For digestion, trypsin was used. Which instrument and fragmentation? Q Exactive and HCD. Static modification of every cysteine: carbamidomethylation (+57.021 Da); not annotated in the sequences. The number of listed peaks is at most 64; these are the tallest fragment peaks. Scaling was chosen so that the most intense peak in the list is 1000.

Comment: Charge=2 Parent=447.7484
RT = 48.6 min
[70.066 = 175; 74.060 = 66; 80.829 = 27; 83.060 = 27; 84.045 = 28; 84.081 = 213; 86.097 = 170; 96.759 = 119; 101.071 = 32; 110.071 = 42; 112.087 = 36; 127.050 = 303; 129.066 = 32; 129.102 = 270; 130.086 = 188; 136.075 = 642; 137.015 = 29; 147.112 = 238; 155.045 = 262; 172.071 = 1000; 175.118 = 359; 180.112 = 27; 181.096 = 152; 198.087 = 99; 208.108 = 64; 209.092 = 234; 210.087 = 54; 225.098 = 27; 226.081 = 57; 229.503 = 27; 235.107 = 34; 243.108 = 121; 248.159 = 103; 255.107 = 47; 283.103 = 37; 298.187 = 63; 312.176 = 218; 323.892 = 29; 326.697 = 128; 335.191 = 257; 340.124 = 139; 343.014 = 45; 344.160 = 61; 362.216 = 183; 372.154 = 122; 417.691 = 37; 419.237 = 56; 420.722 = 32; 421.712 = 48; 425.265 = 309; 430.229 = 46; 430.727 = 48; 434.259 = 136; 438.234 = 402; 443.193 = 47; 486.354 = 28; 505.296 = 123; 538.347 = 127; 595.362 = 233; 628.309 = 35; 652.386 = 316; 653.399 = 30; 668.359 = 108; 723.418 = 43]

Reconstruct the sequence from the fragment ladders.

The precursor at m/z 447.7484 with charge 2+ has a neutral mass of 893.482 Da.

y series, C-terminal end first, starting from the mass of water plus a proton (19.018):
y1 175.118: +156.100 = R
y2 312.176: +137.058 = H
y3 425.265: +113.089 = L/I
y4 538.347: +113.082 = L/I
y5 595.362: +57.015 = G
y6 652.386: +57.024 = G
y7 723.418: +71.032 = A
Remaining mass between the last y ion and MH+: 171.07 = a gap that could be G + N

Start at 1.007 (a proton) and follow the b series from the N-terminus:
b2 172.071: +171.064 = a gap that could be G + N
b3 243.108: +71.037 = A

Combined: [gap 171.064]AGGLLHR. These steps give only the mass of each gap. Read L as L or I.

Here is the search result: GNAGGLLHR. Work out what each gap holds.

171.064 = GN (calculated 171.064)
Whole peptide: calculated 893.483 Da, measured 893.482.

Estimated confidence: secure
Peak labels: 86.097 Imm-L/I | 101.071 internal-AG-CO | 110.071 Imm-H | 112.087 Imm-R-NH3 | 129.066 internal-AG | 155.045 b_2-NH3 | 172.071 b_2 | 175.118 y_1 | 225.098 b_3-H2O | 226.081 b_3-NH3 | 243.108 b_3 | 283.103 b_4-NH3 | 298.187 y_5++ | 312.176 y_2 | 326.697 y_6++ | 340.124 b_5-NH3 | 362.216 y_7++ | 419.237 y_8++ | 425.265 y_3 | 538.347 y_4 | 595.362 y_5 | 652.386 y_6 | 723.418 y_7